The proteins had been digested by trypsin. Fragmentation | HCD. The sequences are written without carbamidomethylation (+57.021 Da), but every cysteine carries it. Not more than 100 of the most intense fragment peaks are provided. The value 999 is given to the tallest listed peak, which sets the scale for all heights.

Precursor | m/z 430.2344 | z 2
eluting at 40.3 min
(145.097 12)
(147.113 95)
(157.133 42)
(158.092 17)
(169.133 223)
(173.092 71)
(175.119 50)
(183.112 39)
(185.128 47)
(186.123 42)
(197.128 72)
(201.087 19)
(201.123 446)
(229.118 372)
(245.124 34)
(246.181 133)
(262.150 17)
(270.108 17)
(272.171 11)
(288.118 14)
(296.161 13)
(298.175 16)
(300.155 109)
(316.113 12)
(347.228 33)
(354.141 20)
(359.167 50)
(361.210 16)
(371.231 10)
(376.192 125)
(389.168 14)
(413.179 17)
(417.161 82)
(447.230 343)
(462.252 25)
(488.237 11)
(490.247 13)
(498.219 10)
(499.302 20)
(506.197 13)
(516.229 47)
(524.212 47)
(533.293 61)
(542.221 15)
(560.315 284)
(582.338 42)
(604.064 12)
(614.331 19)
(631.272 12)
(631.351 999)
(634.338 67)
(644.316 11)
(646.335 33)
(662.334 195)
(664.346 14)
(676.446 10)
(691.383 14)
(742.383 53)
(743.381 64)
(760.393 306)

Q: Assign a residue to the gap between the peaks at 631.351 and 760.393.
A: A residue mass of 129.043, that of glutamate (E), matches the observed gap of 129.042.

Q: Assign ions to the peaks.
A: y(1) +R at 175.119, y(2) +S at 262.150, y(3) +N at 376.192, y(4) +A at 447.230, y(5) +L at 560.315, y(6) +A at 631.351, y(7) +E at 760.393, b(2) +VE at 229.118, b(3) +A at 300.155, y(1)-NH3 at 158.092, y(2)-NH3 at 245.124, y(3)-NH3 at 359.167, y(7)-H2O at 742.383, a(2) at 201.123, AL-CO internal at 157.133, EA-CO internal at 173.092, AL internal at 185.128, EA internal at 201.087

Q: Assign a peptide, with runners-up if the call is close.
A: VEALANSR
P(correct): 99%
Lower-ranked matches: none close

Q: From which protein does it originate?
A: Major outer membrane protein (B9G79_16175, A0A1Z3NBZ9, Bdellovibrio bacteriovorus), residues 25 to 32 (not unique: other genes encoding it, 1).

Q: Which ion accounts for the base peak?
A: m/z 631.351 is identified as y(6), representing the last 6 residues (ALANSR), charge 1+.